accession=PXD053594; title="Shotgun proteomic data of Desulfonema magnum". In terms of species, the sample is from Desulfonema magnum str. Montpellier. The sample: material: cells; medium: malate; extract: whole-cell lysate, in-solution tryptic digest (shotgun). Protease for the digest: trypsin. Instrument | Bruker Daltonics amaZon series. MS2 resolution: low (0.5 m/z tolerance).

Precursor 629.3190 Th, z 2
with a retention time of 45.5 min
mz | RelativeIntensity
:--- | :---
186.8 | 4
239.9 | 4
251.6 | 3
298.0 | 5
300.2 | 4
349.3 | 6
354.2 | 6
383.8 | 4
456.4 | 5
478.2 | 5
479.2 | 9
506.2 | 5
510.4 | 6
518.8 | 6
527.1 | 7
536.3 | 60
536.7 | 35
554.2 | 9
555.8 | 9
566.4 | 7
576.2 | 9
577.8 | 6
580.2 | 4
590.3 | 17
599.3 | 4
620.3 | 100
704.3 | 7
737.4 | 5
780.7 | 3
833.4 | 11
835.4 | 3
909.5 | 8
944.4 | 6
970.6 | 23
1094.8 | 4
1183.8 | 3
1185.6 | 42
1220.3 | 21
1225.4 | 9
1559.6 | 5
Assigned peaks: [(349.3, "y3"), (478.2, "y4"), (536.7, "y9(2+)"), (554.2, "b5"), (620.3, "prec-H2O(2+)"), (704.3, "y6"), (833.4, "y7"), (909.5, "b8"), (970.6, "y8")]
Ranking: {"ADTHELLETTK": 0.99}
Molecular formula: C53H88N14O21
Monoisotopic mass: 1256.6248 Da
Mass error: -1.1 ppm
Bond coverage: 6 of 10
Source protein: Outer membrane lipoprotein-sorting protein domain-containing protein (dnm_054970, A0A975GQY5)
Residues: 151-161
Species: Desulfonema magnum
Measured neutral mass: 1256.623 Da